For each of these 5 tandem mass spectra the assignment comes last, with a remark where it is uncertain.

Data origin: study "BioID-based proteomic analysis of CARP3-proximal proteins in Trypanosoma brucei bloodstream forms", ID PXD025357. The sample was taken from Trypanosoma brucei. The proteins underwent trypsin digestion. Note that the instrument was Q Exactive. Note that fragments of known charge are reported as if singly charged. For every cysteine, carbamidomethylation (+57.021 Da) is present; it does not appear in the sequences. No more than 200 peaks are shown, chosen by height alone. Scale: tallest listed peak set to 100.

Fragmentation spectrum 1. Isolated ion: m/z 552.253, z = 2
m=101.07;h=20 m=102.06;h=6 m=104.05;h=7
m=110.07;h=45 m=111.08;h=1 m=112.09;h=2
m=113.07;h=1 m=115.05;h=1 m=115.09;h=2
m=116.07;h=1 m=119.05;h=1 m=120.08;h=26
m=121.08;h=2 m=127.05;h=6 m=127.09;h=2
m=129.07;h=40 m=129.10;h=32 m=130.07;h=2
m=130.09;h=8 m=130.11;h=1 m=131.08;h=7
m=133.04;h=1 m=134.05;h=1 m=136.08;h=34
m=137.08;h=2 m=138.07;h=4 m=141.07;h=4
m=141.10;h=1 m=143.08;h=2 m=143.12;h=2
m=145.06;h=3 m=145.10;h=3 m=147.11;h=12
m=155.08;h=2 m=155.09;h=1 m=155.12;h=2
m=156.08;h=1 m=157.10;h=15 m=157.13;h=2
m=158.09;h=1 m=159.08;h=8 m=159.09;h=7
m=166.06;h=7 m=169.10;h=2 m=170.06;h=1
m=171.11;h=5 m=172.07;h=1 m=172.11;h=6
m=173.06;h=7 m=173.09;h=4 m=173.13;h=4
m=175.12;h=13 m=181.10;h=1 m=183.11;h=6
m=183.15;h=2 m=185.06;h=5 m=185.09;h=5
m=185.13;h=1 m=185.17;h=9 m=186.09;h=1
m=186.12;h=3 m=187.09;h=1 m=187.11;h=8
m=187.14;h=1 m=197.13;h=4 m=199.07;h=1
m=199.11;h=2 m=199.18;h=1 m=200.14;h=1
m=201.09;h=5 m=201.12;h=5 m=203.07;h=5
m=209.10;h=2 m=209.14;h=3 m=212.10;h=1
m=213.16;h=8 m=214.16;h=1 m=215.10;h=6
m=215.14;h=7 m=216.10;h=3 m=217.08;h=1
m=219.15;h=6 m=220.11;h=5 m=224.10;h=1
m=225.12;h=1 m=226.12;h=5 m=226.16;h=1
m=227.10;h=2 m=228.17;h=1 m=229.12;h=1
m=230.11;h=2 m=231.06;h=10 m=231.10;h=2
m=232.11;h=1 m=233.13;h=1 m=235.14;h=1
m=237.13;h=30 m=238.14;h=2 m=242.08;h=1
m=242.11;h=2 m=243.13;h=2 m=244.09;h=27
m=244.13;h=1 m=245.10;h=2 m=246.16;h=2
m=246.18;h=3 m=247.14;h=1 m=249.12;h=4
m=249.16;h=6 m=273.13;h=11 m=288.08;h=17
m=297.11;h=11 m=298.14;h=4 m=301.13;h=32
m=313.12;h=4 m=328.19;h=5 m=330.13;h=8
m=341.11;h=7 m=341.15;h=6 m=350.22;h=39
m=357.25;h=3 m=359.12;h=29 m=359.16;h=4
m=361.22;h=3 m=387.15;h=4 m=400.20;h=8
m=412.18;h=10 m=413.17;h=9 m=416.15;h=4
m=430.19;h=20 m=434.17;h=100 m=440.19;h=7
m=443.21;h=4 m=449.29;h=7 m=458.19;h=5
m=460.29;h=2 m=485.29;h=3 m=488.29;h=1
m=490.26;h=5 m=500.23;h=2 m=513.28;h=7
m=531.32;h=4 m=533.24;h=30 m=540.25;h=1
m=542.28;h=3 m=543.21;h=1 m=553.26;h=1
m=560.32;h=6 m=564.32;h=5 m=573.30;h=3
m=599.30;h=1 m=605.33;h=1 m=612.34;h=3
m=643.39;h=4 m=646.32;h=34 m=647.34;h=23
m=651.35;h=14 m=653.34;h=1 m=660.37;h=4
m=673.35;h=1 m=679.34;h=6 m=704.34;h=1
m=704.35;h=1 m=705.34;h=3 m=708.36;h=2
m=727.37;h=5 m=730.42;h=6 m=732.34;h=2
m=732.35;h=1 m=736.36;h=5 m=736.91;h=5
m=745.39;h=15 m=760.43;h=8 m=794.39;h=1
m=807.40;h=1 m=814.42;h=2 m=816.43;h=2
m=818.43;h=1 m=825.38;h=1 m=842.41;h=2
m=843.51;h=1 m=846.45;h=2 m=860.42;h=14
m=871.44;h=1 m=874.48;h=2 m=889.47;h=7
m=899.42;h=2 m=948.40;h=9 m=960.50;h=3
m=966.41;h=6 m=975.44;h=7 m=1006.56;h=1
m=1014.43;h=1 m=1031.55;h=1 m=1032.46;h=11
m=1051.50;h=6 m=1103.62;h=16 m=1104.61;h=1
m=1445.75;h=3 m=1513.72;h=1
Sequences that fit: unidentified
Neutral mass: 1102.491 Da

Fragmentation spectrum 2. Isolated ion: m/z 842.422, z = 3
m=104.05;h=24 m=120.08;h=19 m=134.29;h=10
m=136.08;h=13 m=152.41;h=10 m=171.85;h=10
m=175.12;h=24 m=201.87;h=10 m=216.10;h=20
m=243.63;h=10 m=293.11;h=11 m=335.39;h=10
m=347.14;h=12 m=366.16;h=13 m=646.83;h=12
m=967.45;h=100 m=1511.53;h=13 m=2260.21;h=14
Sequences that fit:
* NTMLQLIDMSLANLPHTQDVDR - weak
Neutral mass: 2524.244 Da
Explained peaks:
104.05	M immonium
175.12	y1
216.10	b2
347.14	b3
967.45	y8

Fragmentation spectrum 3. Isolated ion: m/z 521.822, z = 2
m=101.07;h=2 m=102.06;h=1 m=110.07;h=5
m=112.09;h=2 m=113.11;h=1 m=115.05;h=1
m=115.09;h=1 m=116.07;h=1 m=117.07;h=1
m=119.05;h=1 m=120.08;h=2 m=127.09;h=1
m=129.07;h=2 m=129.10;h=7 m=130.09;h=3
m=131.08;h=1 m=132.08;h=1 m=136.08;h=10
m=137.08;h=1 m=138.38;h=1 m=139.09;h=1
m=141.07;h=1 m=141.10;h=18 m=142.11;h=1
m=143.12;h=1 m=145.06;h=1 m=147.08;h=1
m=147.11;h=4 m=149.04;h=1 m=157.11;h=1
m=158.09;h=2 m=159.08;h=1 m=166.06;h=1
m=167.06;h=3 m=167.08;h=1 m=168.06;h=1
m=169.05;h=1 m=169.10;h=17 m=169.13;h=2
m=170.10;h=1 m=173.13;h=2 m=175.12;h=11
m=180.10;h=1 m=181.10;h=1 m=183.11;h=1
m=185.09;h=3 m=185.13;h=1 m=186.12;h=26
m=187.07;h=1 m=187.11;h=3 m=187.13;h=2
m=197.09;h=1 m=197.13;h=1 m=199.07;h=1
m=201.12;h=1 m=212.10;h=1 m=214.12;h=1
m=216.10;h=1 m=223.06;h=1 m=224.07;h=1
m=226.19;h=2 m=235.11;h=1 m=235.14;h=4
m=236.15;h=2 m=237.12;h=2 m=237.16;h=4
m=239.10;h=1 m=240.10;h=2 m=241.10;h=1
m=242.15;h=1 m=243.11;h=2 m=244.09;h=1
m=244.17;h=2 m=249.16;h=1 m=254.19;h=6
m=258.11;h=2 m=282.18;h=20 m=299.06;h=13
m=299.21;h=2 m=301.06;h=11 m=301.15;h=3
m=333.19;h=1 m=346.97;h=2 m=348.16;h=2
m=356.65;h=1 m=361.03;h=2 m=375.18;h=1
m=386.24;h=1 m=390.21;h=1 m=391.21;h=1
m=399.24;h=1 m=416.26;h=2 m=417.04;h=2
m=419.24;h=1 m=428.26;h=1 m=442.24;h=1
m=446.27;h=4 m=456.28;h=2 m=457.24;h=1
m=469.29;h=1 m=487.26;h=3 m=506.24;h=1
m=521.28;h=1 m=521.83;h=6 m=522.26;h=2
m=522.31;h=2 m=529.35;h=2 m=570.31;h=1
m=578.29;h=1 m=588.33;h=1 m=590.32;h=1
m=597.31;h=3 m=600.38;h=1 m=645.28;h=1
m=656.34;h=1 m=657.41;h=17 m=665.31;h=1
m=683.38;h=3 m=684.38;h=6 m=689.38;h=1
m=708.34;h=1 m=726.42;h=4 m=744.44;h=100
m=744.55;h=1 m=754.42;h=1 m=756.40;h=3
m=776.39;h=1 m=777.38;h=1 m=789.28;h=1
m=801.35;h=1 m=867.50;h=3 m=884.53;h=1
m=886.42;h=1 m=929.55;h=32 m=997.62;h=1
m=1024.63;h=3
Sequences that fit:
* KGLNTLQLR - weak
Neutral mass: 1041.629 Da
Explained peaks:
101.07	Q immonium
112.09	R-NH3 immonium
157.11	y1-H2O
158.09	y1-NH3
169.10	b2-NH3
170.10	b2-NH3 isotope
175.12	y1
186.12	b2
187.13	b2 isotope
216.10	NT internal
242.15	LQ internal
282.18	b3-NH3
299.21	b3
399.24	y3-NH3
416.26	y3
521.83	parent++
529.35	y4
726.42	y6-H2O
744.44	y6

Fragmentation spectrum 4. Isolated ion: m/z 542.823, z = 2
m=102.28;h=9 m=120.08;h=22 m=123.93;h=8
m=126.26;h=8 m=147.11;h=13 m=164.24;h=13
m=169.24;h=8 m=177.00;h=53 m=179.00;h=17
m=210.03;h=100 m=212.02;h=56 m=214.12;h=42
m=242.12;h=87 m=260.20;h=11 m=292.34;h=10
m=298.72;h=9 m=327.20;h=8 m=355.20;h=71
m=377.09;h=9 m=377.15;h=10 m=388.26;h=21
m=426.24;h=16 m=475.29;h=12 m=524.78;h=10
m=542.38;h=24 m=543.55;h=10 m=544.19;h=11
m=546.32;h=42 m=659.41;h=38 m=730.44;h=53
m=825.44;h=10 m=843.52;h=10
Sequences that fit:
* IPQVTASQLK - moderate
Neutral mass: 1083.631 Da
Explained peaks:
147.11	y1
260.20	y2
388.26	y3
475.29	y4
546.32	y5
825.44	b8

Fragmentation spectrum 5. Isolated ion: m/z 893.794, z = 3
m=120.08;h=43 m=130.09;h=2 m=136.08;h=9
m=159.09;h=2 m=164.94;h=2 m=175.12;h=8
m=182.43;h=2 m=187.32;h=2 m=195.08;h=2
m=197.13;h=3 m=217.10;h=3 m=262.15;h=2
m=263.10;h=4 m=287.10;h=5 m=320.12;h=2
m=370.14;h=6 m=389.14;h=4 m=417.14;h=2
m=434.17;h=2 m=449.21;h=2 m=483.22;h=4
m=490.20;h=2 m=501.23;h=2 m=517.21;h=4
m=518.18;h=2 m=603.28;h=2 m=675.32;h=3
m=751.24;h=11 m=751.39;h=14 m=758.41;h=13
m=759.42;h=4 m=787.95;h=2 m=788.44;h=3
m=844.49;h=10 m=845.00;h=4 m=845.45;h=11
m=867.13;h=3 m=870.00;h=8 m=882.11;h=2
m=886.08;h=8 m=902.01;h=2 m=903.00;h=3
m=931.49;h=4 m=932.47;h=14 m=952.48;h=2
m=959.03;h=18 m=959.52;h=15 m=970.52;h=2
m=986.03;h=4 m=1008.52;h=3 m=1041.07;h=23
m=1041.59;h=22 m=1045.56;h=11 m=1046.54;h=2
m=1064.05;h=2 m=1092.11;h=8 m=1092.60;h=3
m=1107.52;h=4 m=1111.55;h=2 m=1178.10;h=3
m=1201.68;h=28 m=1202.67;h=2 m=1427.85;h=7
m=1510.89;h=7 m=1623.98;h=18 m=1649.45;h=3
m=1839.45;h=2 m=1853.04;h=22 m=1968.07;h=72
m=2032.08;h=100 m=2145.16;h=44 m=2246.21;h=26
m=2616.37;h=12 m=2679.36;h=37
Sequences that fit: unidentified
Neutral mass: 2678.360 Da